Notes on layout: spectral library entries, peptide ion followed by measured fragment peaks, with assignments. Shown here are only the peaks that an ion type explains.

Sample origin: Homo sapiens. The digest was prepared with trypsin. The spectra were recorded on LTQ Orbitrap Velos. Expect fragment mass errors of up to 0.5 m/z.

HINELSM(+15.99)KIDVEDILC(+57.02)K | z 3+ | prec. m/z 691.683
1233.82  3 [y10 isotope]
1232.84  3 [y10]
1105.75  23 [y9 isotope]
1104.77  36 [y9]
992.65  48 [y8 isotope]
991.62  100 [y8]
968.82  27 [y16 2+]
912.38  97 [y15 2+]
883.85  40 [b15 2+]
877.70  24 [y7 isotope]
876.50  40 [y7]
841.54  27 [b7]
827.69  23 [b14 2+]
818.78  17 [b14-H2O 2+]
790.84  26 [y13 2+]
778.49  25 [y6 isotope]
777.57  53 [y6]
771.18  58 [b13 2+]
648.50  26 [y5]
607.44  36 [b5]
599.66  41 [b10 2+]
541.96  23 [b9 2+]
494.36  25 [b4]
421.45  38 [b7 2+]
420.43  18 [y3]
365.46  8 [b3]
347.29  13 [b3-H2O]
307.28  28 [y2]
290.34  9 [y2-NH3]
289.31  5 [y2-H2O]
251.27  21 [b2]
223.25  16 [a2]
Confidence: 0.99